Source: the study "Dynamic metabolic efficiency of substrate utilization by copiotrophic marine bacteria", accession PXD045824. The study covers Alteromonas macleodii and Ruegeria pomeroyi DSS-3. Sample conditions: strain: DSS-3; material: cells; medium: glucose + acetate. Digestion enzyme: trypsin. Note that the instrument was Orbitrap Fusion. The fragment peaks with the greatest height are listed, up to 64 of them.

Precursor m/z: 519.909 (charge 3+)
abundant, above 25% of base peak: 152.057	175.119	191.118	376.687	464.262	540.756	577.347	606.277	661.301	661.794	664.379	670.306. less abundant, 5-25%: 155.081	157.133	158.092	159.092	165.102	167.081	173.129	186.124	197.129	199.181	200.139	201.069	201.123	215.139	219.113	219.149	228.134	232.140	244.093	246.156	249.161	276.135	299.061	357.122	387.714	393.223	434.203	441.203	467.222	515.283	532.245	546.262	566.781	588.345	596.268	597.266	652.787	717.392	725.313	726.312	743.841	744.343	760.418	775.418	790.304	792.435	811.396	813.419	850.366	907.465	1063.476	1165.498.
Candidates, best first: {"AFQMNVDREYER": "99%"}
Chemical formula: C66H100N20O22S | Protein match: Aconitate hydratase (acnA, Q5LR20) | Taxon: Ruegeria pomeroyi | Order not fixed by the main ion series: N5-V6, Y10-E11
Fragment assignments: 175.119 -> y1, 467.222 -> y3, 596.268 -> y4, 376.687 -> y5++, 434.203 -> y6++, 540.756 -> y8++, 606.277 -> y9++, 670.306 -> y10++, 743.841 -> y11++, 219.113 -> b2, 158.092 -> y1-NH3, 850.366 -> y6-NH3, 1063.476 -> y8-NH3, 532.245 -> y8-NH3++, 597.266 -> y9-H2O++, 661.301 -> y10-H2O++, 661.794 -> y10-NH3++, 191.118 -> a2, 276.135 -> FQ internal, 744.343 -> y11++ isotope